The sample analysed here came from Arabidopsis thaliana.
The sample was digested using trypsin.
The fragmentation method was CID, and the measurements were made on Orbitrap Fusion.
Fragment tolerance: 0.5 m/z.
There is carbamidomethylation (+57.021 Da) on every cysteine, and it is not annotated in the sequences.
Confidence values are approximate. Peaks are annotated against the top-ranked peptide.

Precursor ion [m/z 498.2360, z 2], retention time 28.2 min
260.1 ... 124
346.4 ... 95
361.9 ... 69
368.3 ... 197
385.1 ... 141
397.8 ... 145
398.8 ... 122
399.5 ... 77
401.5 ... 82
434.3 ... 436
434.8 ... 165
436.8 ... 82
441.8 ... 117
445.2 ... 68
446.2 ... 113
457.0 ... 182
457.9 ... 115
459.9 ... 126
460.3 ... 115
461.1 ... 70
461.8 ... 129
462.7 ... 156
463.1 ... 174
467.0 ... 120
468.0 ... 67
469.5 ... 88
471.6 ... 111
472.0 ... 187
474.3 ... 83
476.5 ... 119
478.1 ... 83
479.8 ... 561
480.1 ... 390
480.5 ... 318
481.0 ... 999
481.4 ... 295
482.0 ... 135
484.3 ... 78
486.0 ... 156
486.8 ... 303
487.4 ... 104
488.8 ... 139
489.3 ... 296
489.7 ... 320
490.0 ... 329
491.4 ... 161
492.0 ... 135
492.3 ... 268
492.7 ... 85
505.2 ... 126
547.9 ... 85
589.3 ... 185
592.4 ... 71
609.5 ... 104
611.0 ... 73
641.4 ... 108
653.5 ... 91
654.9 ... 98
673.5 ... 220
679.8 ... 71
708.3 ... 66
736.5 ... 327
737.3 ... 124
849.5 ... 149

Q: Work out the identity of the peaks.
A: b3 (260.1), y3 (346.4), y7^2+ (434.3), y4 (460.3), prec-18^2+ (489.7), y5 (589.3), y6 (736.5), y6 isotope (737.3), b8 (849.5)

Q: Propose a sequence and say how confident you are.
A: AGMFENAQK
Confidence: 99%